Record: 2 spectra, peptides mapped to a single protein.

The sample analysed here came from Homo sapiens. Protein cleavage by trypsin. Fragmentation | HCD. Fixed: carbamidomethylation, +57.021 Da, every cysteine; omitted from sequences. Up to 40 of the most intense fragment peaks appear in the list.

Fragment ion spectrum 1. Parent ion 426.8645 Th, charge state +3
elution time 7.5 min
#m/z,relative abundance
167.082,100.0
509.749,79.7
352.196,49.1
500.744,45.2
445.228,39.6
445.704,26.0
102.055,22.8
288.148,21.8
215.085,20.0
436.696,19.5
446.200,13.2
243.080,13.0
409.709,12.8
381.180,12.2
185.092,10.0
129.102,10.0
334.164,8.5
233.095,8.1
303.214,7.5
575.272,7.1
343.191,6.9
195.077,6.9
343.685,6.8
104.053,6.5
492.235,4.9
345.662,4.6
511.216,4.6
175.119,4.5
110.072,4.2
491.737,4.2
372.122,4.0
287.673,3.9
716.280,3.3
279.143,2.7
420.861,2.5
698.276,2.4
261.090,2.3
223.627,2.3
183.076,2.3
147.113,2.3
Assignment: EMEADERDRK, 0.99
Annotation: 102.055 is a1; 104.053 is imm. M; 129.102 is y1-H2O; 147.113 is y1; 233.095 is a2; 243.080 is b2-H2O; 261.090 is b2; 287.673 is y4^2; 303.214 is y2; 343.191 is y5-H2O^2; 343.685 is y5-NH3^2; 352.196 is y5^2; 372.122 is b3-H2O; 409.709 is y6^2; 420.861 is parent-H2O^3; 445.228 is y7^2; 500.744 is y8-H2O^2; 509.749 is y8^2; 575.272 is y9^2

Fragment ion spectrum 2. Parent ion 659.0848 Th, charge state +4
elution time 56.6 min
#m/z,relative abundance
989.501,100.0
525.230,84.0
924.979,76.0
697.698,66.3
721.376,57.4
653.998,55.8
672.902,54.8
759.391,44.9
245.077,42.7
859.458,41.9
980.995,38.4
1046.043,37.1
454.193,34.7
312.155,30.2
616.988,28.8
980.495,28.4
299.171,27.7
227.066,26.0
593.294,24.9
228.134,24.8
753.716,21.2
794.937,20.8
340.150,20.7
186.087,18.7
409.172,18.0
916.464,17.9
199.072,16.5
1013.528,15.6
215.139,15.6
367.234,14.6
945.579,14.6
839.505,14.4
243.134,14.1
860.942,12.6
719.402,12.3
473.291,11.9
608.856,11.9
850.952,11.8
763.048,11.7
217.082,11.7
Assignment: EDINAIEMEEDKRDLISREISK, 0.99
Annotation: 186.087 is int(NA); 215.139 is int(IE-CO); 217.082 is a2; 227.066 is b2-H2O; 228.134 is int(IN); 243.134 is int(IE); 245.077 is b2; 299.171 is int(INA); 340.150 is b3-H2O; 454.193 is b4-H2O; 473.291 is y8^2; 525.230 is b5-H2O; 608.856 is y10^2; 616.988 is y15^3; 672.902 is y11^2; 697.698 is y17^3; 719.402 is y6; 721.376 is y18^3; 759.391 is y19^3; 794.937 is y13^2; 850.952 is y14-NH3^2; 859.458 is y14^2; 916.464 is y15-NH3^2; 924.979 is y15^2; 945.579 is y8; 980.495 is y16-H2O^2; 980.995 is y16-NH3^2; 989.501 is y16^2; 1046.043 is y17^2

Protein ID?
RNA-binding protein 25 (RBM25, P49756).

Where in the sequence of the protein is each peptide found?
EDINAIEMEEDKRDLISREISK (262-283), EMEADERDRK (528-537).

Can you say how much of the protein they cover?
The covered part amounts to 32 of 843 residues (4%).